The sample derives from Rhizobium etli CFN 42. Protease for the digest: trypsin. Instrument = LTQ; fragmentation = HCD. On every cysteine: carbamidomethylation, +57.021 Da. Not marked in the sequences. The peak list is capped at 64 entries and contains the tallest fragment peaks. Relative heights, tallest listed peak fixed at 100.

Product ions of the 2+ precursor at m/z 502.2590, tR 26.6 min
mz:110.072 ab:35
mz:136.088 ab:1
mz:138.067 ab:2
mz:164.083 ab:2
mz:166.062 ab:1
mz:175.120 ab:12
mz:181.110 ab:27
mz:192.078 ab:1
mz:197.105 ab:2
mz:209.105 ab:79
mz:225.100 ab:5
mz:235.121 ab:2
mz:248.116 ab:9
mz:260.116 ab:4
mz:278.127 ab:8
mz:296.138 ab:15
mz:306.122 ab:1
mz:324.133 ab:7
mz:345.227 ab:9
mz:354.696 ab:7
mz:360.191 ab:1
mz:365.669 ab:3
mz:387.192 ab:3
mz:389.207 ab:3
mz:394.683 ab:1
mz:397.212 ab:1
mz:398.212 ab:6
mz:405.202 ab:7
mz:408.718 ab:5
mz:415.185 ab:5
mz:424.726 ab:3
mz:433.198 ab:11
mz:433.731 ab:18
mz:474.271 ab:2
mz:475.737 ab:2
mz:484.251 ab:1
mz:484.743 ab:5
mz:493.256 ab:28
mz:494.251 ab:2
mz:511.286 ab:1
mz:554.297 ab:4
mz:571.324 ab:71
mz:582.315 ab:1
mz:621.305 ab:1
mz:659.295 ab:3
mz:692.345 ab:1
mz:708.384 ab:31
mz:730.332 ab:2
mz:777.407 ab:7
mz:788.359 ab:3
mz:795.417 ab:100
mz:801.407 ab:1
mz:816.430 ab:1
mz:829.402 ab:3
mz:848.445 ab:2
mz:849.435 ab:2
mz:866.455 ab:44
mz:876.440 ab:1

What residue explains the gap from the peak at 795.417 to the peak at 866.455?
The spacing of 71.038 matches alanine (A), whose residue mass is 71.037.

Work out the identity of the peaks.
175.120 y1; 345.227 y3; 474.271 y4; 571.324 y5; 708.384 y6; 354.696 y6++; 795.417 y7; 398.212 y7++; 866.455 y8; 433.731 y8++; 209.105 b2; 296.138 b3; 433.198 b4; 659.295 b6; 730.332 b7; 365.669 b7++; 829.402 b8; 554.297 y5-NH3; 777.407 y7-H2O; 389.207 y7-H2O++; 848.445 y8-H2O; 849.435 y8-NH3; 424.726 y8-H2O++; 278.127 b3-H2O; 415.185 b4-H2O; 181.110 a2; 405.202 a4; 801.407 a8; 493.256 precursor-H2O++; 197.105 internal-SH-CO; 225.100 internal-SH; 235.121 internal-HP; 397.212 internal-PEAV; 110.072 immonium H

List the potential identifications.
HASHPEAVR (99%)